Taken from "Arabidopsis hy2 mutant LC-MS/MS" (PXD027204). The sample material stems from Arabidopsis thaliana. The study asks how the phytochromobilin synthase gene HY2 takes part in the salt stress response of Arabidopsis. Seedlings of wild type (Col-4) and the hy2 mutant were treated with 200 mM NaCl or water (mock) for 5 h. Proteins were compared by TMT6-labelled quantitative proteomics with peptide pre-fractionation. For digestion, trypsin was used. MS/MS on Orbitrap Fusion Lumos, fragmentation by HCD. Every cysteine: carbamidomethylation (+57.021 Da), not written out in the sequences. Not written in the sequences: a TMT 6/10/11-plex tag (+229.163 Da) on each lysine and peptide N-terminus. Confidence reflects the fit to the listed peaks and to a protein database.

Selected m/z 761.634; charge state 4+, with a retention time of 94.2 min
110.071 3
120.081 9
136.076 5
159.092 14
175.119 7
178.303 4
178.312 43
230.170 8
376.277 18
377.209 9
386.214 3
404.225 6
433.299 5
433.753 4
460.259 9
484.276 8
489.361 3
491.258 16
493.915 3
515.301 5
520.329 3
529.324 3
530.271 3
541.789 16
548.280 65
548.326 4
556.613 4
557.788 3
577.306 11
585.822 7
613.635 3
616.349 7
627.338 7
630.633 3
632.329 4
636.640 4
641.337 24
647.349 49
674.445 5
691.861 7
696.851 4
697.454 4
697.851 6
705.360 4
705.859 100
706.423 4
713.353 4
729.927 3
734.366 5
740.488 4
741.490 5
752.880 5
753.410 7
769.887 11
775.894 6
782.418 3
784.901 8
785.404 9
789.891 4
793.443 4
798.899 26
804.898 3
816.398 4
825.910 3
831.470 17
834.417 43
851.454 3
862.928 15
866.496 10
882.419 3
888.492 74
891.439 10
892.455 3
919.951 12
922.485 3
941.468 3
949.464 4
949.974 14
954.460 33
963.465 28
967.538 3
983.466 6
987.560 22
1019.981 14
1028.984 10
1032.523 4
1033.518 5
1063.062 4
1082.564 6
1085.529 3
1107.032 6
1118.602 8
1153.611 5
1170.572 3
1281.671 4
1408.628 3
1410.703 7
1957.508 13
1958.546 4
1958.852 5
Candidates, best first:
1) DAVTHLTDAQEWAGGGSMVGALVGSTQR (confidence 99%)
PTMs: only the fixed ones
Theoretical neutral mass: 3042.5032 Da
Intensity explained: 69%
Backbone bonds with an ion: 23 of 27
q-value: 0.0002
Neutral mass: 3042.507 Da
Order not shown by the fragments: D1-V3, A21-L22, T26-Q27
Explained peaks: 110.07 -> H immonium, 159.09 -> W immonium, 175.12 -> y1, 230.17 -> intact tag, 377.21 -> b5++, 386.21 -> y3-H2O, 404.23 -> y3, 433.75 -> b6++, 484.28 -> b7++, 491.26 -> y4, 515.30 -> b3, 530.27 -> y5-H2O, 541.79 -> b8++, 548.28 -> y5, 577.31 -> b9++, 616.35 -> b4, 632.33 -> b10-H2O++, 641.34 -> b10++, 647.35 -> y6, 696.85 -> b11-H2O++, 705.86 -> b11++, 753.41 -> b5, 789.89 -> b12-H2O++, 798.90 -> b12++, 825.91 -> b13-NH3++, 831.47 -> y8, 834.42 -> b13++, 862.93 -> b14++, 866.50 -> b6, 888.49 -> y9, 891.44 -> b15++, 919.95 -> b16++, 954.46 -> b17-H2O++, 963.47 -> b17++, 967.54 -> b7, 987.56 -> y10, 1019.98 -> b18-H2O++, 1028.98 -> b18++, 1082.56 -> b8, 1107.03 -> b20++, 1118.60 -> y11, 1153.61 -> b9, 1281.67 -> b10, 1410.70 -> b11